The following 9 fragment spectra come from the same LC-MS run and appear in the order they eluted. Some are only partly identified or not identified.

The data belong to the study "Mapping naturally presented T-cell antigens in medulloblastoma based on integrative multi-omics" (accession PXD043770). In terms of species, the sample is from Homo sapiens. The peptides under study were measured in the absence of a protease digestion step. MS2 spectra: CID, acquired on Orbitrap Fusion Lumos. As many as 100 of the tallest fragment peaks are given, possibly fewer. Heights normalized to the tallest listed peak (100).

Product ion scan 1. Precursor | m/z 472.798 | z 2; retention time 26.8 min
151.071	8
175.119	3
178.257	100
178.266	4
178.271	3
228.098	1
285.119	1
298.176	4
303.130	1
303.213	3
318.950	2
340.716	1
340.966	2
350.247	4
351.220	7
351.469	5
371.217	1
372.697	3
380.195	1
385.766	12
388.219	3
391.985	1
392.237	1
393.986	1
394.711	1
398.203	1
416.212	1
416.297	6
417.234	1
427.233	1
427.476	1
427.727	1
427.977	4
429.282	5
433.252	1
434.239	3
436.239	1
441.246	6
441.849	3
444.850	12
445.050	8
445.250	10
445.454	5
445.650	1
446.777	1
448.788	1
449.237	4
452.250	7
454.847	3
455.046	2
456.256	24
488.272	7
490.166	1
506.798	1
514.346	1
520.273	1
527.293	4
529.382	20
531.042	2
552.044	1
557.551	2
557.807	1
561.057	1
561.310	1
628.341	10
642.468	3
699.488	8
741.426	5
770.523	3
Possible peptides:
#1 GTSGLILKR	90%
Chemical formula: C41H77N13O12
Backbone bonds with an ion: 6 of 8
Residues the ladder does not order: G1-S3
Assignments: 529.382: y4 | 699.488: y6 | 416.297: y3 | 350.247: y6++ | 175.119: y1 | 303.213: y2 | 388.219: a5 | 642.468: y5 | 416.212: b5 | 303.130: b4 | 398.203: b5-H2O | 228.098: b3-H2O | 285.119: b4-H2O

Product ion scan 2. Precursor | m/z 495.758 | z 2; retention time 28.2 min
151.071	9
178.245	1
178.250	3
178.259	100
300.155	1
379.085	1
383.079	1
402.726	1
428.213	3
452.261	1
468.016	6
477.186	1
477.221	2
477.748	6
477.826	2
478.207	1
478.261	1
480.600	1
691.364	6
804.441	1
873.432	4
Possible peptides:
#1 DAIENKTTV	90%
Chemical formula: C41H71N11O17
Backbone bonds with an ion: 3 of 8
Residues the ladder does not order: D1-A2, E4-T8
Assignments: 691.364: y6 | 873.432: b8 | 428.213: b8-H2O++ | 402.726: y7++ | 804.441: y7 | 300.155: b3

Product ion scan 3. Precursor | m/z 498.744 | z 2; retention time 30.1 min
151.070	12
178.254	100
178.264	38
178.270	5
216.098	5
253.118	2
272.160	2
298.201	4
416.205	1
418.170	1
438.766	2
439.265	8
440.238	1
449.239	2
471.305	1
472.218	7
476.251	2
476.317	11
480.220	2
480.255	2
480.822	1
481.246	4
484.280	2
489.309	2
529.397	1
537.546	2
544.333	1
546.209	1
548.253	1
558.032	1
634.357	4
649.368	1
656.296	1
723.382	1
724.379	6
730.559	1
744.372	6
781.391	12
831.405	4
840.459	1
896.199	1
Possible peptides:
#1 SQM(+15.99)GKPVSF	90%
Chemical formula: C43H69N11O14S
Backbone bonds with an ion: 5 of 8
Residues the ladder does not order: S1-Q2, G4-K5, P6-V7
Assignments: 781.391: y7 | 744.372: b7 | 216.098: b2 | 634.357: y6 | 831.405: b8 | 449.239: y4 | 253.118: y2 | 548.253: b5 | 416.205: b8++

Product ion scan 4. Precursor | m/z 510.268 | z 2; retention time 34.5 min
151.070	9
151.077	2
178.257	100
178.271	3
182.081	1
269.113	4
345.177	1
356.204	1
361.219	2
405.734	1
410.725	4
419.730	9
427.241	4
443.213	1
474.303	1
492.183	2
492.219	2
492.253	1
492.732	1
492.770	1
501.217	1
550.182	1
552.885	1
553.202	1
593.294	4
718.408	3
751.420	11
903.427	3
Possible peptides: no peptide assigned

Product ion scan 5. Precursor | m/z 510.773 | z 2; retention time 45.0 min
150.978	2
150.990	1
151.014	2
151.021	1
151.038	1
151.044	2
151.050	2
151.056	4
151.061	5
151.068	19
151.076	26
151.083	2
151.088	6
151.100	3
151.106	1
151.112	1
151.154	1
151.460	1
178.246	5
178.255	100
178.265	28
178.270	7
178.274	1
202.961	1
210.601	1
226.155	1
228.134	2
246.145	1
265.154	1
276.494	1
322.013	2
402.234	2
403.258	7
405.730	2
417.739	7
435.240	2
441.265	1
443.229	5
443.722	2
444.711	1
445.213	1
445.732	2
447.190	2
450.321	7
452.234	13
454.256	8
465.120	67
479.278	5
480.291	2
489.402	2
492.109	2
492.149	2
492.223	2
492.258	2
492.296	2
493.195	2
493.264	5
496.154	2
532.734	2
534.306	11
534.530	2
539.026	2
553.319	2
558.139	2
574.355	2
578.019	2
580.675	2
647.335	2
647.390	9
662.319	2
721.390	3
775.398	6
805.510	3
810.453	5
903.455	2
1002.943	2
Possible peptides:
#1 DALM(+15.99)KSLQV	90%
Chemical formula: C43H77N11O15S
Backbone bonds with an ion: 6 of 8
Residues the ladder does not order: D1-A2, K5-S6
Assignments: 452.234: b8++ | 417.739: y7++ | 775.398: b7 | 443.229: b8-H2O++ | 721.390: y6 | 903.455: b8 | 447.190: b4 | 574.355: y5 | 662.319: b6 | 443.722: b8-NH3++ | 228.134: y2-H2O | 246.145: y2

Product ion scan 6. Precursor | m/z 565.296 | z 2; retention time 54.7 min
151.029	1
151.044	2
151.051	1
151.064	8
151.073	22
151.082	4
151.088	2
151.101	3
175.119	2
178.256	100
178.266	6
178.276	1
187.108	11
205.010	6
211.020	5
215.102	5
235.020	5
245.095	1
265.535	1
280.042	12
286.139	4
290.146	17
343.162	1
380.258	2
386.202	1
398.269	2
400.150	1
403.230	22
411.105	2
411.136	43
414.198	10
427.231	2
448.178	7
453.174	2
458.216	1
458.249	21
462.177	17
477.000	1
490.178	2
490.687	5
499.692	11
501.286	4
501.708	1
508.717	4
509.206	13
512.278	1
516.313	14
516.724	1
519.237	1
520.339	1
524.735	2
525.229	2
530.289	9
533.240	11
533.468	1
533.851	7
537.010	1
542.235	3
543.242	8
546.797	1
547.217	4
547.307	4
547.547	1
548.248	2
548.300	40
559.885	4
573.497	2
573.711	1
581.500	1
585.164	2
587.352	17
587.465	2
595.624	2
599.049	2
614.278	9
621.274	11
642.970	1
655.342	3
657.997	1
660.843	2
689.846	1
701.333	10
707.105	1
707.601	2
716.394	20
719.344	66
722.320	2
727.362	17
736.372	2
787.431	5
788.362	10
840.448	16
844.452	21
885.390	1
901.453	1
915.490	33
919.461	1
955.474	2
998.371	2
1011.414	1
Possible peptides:
#1 DVAGAEALLDR	99%
Chemical formula: C47H80N14O18
Backbone bonds with an ion: 9 of 10
Residues the ladder does not order: D1-V2
Assignments: 915.490: y9 | 403.230: y3 | 844.452: y8 | 458.249: y9++ | 716.394: y6 | 290.146: y2 | 587.352: y5 | 727.362: b8 | 840.448: b9 | 516.313: y4 | 187.108: a2 | 414.198: b5 | 614.278: b7 | 543.242: b6 | 215.102: b2 | 787.431: y7 | 286.139: b3 | 955.474: b10 | 525.229: b6-H2O | 175.119: y1 | 343.162: b4 | 386.202: y3-NH3

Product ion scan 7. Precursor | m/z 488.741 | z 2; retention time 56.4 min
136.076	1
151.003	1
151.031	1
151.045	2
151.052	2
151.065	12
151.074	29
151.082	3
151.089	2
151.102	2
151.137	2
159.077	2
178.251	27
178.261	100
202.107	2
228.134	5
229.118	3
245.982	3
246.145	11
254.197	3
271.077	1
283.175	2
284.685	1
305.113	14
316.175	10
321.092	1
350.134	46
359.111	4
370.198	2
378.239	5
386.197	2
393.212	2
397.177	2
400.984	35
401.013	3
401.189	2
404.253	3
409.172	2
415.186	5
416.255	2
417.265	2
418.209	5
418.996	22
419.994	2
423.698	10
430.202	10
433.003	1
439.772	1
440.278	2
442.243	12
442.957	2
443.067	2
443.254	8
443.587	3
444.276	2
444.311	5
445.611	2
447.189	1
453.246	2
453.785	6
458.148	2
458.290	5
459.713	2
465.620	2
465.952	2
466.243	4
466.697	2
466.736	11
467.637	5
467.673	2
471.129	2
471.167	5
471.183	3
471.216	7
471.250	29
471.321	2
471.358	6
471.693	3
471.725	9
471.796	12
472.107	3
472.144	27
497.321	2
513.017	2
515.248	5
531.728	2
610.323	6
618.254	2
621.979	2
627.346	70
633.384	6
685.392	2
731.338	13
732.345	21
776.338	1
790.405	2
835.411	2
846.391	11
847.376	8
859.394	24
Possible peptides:
#1 DAYPNGLQV	99%
Chemical formula: C43H65N11O15
Backbone bonds with an ion: 7 of 8
Residues the ladder does not order: D1-A2
Assignments: 627.346: y6 | 350.134: b3 | 859.394: b8 | 731.338: b7 | 246.145: y2 | 610.323: y6-NH3 | 228.134: y2-H2O | 229.118: y2-NH3 | 790.405: y7 | 416.255: y4 | 618.254: b6 | 159.077: a2 | 447.189: b4 | 136.076: immonium Y

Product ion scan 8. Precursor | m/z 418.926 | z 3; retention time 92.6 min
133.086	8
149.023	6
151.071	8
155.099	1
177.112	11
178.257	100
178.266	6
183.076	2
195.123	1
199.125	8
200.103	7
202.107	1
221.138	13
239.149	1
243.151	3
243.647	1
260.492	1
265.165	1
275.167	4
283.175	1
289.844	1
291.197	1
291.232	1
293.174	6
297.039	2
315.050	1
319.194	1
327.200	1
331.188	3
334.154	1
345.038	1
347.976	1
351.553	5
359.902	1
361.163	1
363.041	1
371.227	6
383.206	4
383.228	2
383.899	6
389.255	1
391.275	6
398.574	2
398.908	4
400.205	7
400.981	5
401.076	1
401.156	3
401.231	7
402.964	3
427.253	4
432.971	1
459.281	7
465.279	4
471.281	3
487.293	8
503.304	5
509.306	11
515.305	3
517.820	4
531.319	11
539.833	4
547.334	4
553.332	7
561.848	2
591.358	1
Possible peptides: no peptide assigned

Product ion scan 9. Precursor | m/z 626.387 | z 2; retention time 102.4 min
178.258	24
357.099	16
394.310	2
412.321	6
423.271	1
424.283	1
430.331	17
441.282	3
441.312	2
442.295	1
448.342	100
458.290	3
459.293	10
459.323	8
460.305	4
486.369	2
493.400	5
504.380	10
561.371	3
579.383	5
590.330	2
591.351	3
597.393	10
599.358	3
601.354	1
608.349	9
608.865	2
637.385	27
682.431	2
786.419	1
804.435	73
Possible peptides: no reliable match